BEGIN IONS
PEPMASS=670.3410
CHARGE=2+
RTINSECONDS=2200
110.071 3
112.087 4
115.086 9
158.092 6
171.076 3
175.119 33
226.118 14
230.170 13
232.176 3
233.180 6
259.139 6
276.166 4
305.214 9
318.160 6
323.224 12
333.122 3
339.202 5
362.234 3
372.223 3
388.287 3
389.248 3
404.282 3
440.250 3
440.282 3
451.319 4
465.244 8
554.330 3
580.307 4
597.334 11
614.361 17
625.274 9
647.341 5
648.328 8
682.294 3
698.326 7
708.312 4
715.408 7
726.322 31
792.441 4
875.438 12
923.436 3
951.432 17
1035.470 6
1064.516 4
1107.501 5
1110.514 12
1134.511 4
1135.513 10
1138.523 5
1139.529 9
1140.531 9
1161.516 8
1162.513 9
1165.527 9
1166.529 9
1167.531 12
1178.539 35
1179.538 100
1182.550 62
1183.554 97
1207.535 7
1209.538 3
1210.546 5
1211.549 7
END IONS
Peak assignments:
175.119,y1 +R
276.166,y2 +T
389.248,y3 +L
614.361,y5 +PQ
715.408,y6 +T
875.438,y7 +C(cam)
465.244,b1 +(tmtpro)-C(cam)
625.274,b2 +C(cam)
726.322,b3 +T
951.432,b5 +PQ
1064.516,b6 +L
158.092,y1-NH3
259.139,y2-NH3
372.223,y3-NH3
597.334,y5-NH3
708.312,b3-H2O
698.326,a3
923.436,a5
339.202,int PQL
440.250,int TPQL
112.087,immonium R-NH3
305.214,intact tag
Proposed peptide: (tmtpro)-C(cam)C(cam)TPQLTR, probability 99%
Mods: a TMTpro tag on the N-terminus, carbamidomethylation on C1 and carbamidomethylation on C2; Chemical formula: C48[13C]7H95N15[15N]2O17S2; Error: -2.6 ppm; Cleavages seen: 6 of 7; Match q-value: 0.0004; From protein: CCN family member 1 (CCN1, O00622); Residues the ladder does not order: P4-Q5

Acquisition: Organism(s): Homo sapiens. Cleavage enzyme: trypsin. Note that the data were acquired on Orbitrap Exploris 480 with HCD fragmentation.